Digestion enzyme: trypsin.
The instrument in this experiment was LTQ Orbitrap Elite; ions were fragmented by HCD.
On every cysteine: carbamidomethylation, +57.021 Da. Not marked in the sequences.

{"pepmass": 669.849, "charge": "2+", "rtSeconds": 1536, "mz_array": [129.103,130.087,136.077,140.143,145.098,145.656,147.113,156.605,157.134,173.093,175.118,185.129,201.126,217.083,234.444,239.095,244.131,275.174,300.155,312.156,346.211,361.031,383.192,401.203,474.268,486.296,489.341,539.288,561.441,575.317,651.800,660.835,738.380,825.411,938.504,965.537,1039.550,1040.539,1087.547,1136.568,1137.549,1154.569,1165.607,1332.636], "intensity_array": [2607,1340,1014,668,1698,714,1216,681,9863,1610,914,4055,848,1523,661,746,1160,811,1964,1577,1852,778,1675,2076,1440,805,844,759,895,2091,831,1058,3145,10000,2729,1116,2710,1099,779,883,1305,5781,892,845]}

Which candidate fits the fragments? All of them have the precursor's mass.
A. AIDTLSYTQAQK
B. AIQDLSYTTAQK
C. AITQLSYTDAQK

Answer: A

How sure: almost certain
Peak identities: {"y1-H2O": 129.10, "y1-NH3": 130.09, "imm(Y)": 136.08, "y1": 147.11, "a2": 157.13, "b2": 185.13, "int. LS": 201.13, "int. DT": 217.08, "y2": 275.17, "b3": 300.16, "y3": 346.21, "b4-H2O": 383.19, "b4": 401.20, "y4": 474.27, "y5": 575.32, "p-H2O 2+": 660.84, "y6": 738.38, "y7": 825.41, "y8": 938.50, "y9": 1039.55, "y10-H2O": 1136.57, "y10-NH3": 1137.55, "y10": 1154.57}